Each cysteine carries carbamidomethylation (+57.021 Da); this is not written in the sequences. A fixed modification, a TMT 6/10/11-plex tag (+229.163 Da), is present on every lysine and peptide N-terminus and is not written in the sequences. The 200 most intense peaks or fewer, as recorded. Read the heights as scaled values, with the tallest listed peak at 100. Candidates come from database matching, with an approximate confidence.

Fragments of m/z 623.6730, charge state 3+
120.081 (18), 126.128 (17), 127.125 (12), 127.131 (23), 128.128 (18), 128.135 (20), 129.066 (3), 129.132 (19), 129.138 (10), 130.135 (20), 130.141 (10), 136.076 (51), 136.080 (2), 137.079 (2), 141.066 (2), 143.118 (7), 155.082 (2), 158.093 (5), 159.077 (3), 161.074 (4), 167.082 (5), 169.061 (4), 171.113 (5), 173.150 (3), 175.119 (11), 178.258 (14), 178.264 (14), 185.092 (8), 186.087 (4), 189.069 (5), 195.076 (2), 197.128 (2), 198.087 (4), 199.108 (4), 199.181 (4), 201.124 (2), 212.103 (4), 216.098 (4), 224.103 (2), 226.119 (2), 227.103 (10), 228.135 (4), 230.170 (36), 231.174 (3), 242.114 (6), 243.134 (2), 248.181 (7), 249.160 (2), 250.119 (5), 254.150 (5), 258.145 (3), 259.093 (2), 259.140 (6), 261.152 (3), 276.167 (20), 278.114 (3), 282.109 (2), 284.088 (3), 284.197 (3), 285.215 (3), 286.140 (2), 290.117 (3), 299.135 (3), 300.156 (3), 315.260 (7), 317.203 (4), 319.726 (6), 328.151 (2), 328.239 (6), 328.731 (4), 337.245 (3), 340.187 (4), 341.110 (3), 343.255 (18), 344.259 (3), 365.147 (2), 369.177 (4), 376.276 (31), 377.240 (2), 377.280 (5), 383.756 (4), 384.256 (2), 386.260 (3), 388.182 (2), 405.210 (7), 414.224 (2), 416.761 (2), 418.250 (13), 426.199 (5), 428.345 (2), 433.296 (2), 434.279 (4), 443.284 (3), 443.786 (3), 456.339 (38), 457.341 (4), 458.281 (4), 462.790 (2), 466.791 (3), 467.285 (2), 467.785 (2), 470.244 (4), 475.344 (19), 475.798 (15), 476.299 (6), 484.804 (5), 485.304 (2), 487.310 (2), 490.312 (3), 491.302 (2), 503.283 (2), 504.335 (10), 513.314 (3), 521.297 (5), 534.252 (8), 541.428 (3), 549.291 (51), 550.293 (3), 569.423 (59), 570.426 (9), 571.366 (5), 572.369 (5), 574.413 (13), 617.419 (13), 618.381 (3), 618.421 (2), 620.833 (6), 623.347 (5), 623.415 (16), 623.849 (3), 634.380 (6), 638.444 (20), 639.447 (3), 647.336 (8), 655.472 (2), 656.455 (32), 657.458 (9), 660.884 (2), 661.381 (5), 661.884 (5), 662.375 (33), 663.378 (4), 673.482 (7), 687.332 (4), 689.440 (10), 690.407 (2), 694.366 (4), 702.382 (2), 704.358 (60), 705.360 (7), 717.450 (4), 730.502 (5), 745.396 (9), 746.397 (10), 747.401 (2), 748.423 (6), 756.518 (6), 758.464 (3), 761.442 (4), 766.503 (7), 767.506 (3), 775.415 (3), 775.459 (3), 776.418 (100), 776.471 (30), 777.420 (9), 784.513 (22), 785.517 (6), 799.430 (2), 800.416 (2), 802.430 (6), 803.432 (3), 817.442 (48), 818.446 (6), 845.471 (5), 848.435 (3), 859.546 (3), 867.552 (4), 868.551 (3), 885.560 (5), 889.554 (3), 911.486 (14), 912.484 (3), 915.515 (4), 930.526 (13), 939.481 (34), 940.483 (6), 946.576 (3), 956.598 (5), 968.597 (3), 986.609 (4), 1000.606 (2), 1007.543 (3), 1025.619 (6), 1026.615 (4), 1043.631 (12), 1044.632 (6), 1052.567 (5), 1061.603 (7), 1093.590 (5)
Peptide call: STMINYLLGLEETR - 0.99
Modified residues: only the fixed ones
Theoretical neutral mass: 1867.9916 Da
Precursor mass error: +3.0 ppm
Residues whose order the peaks leave open: none
Interpreted peaks: 175.12 y1, 276.17 y2, 405.21 y3, 534.25 y4, 647.34 y5, 704.36 y6, 817.44 y7, 930.53 y8, 1093.59 y9, 317.20 b1, 418.25 b2, 549.29 b3, 662.38 b4, 776.42 b5, 939.48 b6, 1052.57 b7, 158.09 y1-NH3, 259.14 y2-NH3, 388.18 y3-NH3, 687.33 y6-NH3, 799.43 y7-H2O, 800.42 y7-NH3, 521.30 a3, 634.38 a4, 748.42 a5, 911.49 a6, 284.20 internal-LLG, 300.16 internal-GLE, 136.08 Imm-Y, 230.17 whole tag, 126.13 tag reporter, 127.13 tag reporter, 127.13 tag reporter, 128.13 tag reporter, 128.14 tag reporter, 129.13 tag reporter, 129.14 tag reporter, 130.14 tag reporter, 130.14 tag reporter, 137.08 Imm-Y isotope, 231.17 whole tag isotope, 550.29 b3 isotope, 663.38 b4 isotope, 705.36 y6 isotope, 777.42 b5 isotope, 818.45 y7 isotope, 912.48 a6 isotope, 940.48 b6 isotope

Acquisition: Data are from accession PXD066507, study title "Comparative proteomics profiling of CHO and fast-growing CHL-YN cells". Sample organism: Cricetulus griseus. Conditions of this sample: tmt channels: CHO-K1-IgG cells, CHL-YN-IgG cells, lung tissue (triplicates); fraction: 24. Digestion enzyme: trypsin. Spectra from Orbitrap Fusion Lumos, fragmentation method HCD.